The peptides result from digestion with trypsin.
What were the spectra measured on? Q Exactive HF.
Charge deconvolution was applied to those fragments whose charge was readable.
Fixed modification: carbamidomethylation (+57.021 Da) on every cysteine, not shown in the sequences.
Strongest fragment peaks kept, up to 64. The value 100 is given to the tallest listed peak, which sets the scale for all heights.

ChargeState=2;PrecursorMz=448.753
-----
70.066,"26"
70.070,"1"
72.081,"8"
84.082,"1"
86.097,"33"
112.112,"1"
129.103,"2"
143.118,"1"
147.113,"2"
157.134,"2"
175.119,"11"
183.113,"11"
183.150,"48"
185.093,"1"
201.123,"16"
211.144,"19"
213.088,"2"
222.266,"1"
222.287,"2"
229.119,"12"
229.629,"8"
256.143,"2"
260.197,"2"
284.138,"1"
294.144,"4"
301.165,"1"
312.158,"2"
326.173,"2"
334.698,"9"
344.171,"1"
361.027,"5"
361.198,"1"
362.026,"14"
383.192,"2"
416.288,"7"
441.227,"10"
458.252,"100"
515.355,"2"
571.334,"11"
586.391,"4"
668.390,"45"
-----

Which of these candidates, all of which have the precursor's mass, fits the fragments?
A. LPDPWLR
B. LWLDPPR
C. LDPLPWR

Answer: C

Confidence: 0.99
Peak labels:
175.119  y1
361.198  y2
458.252  y3
571.334  y4
668.390  y5
334.698  y5²⁺
229.119  b2
326.173  b3
344.171  y2-NH3
441.227  y3-NH3
201.123  a2
183.150  int(PL-CO)
185.093  int(DP-CO)
211.144  int(PL)
213.088  int(DP)
256.143  int(PW-CO)
284.138  int(PW)
70.066  imm. P
86.097  imm. L/I